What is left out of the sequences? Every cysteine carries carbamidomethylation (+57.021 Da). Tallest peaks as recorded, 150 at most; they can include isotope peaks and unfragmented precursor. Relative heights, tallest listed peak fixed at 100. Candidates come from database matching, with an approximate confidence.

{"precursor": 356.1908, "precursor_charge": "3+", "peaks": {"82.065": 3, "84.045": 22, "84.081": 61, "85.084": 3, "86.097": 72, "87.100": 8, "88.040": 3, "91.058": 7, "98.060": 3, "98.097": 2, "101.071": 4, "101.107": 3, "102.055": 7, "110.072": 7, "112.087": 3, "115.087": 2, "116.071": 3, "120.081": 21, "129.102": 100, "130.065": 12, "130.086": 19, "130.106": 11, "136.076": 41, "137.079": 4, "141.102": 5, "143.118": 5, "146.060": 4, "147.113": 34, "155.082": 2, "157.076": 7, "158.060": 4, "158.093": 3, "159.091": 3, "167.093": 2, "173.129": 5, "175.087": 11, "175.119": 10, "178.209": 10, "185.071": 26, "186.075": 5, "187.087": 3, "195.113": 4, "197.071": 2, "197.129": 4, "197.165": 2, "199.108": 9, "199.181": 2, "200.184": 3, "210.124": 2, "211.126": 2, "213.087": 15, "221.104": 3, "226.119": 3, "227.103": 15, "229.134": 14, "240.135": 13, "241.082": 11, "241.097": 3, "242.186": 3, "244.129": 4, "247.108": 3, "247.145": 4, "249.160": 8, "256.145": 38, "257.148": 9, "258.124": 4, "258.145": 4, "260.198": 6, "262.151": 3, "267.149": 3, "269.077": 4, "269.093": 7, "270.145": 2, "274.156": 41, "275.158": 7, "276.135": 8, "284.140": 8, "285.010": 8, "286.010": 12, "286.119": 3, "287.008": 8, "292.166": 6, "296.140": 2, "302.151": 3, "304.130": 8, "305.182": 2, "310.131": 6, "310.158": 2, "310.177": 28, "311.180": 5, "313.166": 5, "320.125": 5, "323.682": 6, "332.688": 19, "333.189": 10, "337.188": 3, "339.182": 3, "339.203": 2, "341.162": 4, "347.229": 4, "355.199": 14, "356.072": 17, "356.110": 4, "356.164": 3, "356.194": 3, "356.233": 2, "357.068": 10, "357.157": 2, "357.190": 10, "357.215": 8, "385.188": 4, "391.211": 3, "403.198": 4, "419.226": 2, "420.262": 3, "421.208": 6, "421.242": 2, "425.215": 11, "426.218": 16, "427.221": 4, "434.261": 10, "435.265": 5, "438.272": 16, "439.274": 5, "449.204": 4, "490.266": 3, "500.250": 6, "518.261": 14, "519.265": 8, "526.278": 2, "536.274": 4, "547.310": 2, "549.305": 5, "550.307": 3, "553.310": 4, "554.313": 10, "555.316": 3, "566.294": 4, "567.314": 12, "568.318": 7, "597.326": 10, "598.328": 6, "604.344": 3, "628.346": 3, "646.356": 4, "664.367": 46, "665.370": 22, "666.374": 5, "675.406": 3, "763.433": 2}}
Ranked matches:
  TW(ox)VPEKYK 99%
Formula: C51H75N11O14
Calculated monoisotopic mass: 1065.5495 Da
Bonds covered: 6 of 7
Precursor neutral mass: 1065.551 Da
Assigned peaks: 147.11 y1, 310.18 y2, 438.27 y3, 567.31 y4, 664.37 y5, 332.69 y5^2, 763.43 y6, 304.13 b2, 403.20 b3, 500.25 b4, 129.10 y1-H2O, 130.09 y1-NH3, 292.17 y2-H2O, 420.26 y3-H2O, 421.24 y3-NH3, 549.31 y4-H2O, 646.36 y5-H2O, 323.68 y5-H2O^2, 286.12 b2-H2O, 385.19 b3-H2O, 276.14 a2, 356.19 precursor^3, 337.19 internal PEK-H2O, 355.20 internal PEK, 421.21 internal EKY, 518.26 internal PEKY, 84.05 imm E-H2O, 84.08 imm K-NH3, 101.11 imm K, 102.06 imm E, 136.08 imm Y, 159.09 imm W, 85.08 imm K-NH3 isotope, 130.11 y1-H2O isotope, 137.08 imm Y isotope, 311.18 y2 isotope, 333.19 y5^2 isotope, 439.27 y3 isotope, 519.27 internal PEKY isotope, 550.31 y4-H2O isotope, 568.32 y4 isotope, 665.37 y5 isotope, 666.37 y5 2nd isotope

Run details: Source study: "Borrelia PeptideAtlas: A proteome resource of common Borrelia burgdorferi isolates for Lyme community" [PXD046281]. The sample material stems from Borreliella burgdorferi. Experimental condition: run type: fraction series; strain: B31-5A4; extract: total proteome, high pH reversed-phase fractionation; fraction: fraction 4.